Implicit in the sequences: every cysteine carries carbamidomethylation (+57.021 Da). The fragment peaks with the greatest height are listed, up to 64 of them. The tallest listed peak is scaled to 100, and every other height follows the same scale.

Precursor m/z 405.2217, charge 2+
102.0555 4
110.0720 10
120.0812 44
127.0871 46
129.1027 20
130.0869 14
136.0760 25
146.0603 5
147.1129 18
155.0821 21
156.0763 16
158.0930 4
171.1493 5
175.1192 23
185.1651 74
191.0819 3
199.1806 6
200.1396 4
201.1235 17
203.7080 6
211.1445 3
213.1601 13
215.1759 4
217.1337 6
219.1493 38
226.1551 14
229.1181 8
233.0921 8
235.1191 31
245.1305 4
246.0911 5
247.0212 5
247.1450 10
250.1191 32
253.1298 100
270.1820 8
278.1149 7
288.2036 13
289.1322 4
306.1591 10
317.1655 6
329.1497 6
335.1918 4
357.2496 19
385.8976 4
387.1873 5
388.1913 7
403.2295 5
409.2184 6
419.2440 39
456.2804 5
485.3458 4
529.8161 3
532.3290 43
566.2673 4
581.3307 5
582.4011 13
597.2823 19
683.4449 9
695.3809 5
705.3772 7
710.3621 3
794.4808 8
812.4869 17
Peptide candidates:
- VIGMGVPH 99%
Mods: none; Molecular formula: C36H60N10O9S; Calculated monoisotopic mass: 808.4265 Da; Error: +2.8 ppm; Backbone bonds with an ion: 6 of 7; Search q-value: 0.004; Protein's organism: Homo sapiens; Measured neutral mass: 808.429 Da; Cleavage: one end was not made by the enzyme
Fragment matches: 110.0720 -> Imm-H; 156.0763 -> y1; 185.1651 -> a2; 213.1601 -> b2; 235.1191 -> y2-H2O; 246.0911 -> int. GMG; 253.1298 -> y2; 270.1820 -> b3; 409.2184 -> y4; 597.2823 -> y6; 710.3621 -> y7

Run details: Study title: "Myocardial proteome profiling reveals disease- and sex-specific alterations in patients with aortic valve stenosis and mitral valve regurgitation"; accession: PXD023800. Species: Homo sapiens. SDS lysis, bead homogenisation, SP3 clean-up, trypsin/LysC digestion, StageTips; pooled peptide reference; nanoLC C18 200-min gradient; Q Exactive HF-X Top20 DDA (reference) or Orbitrap Fusion (individual samples); label-free. Experimental condition: run type: pooled QC; method: Q Exactive HF-X, label-free data-dependent acquisition, unfractionated. The peptides come from proteins digested with trypsin. Fragmentation technique: HCD.